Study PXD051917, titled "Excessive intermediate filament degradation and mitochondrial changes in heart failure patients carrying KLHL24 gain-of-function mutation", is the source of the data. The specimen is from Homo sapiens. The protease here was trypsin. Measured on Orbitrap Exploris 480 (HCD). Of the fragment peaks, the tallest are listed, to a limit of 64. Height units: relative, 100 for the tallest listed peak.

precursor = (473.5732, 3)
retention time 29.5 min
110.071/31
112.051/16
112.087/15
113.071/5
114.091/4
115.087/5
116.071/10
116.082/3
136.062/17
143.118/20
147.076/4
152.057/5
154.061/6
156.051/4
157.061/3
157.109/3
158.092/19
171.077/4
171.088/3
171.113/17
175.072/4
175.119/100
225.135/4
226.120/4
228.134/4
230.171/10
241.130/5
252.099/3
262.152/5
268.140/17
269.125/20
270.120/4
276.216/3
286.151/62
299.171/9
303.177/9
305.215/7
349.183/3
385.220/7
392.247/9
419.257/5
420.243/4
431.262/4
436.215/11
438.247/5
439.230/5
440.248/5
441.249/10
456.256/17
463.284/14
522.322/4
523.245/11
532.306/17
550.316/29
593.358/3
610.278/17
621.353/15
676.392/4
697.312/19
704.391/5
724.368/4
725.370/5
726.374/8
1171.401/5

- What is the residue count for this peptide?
  Number of residues: 12.

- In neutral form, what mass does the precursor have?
  From (m/z − 1.00728) × 3 we get 1417.698 Da.

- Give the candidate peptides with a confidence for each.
  [+304.2071]-SASATSSSSSSR 99%

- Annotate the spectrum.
  112.087 [Imm-R-NH3] | 157.109 [y1-H2O] | 158.092 [y1-NH3] | 175.119 [y1] | 262.152 [y2] | 305.215 [cleaved tag] | 349.183 [y3] | 392.247 [b1] | 436.215 [y4] | 463.284 [b2] | 522.322 [a3] | 523.245 [y5] | 532.306 [b3-H2O] | 550.316 [b3] | 593.358 [a4] | 610.278 [y6] | 621.353 [b4] | 697.312 [y7] | 704.391 [b5-H2O]

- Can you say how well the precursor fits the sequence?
  The expected m/z is 473.5729, making the error +0.6 ppm.

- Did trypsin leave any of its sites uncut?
  Missed sites: 0.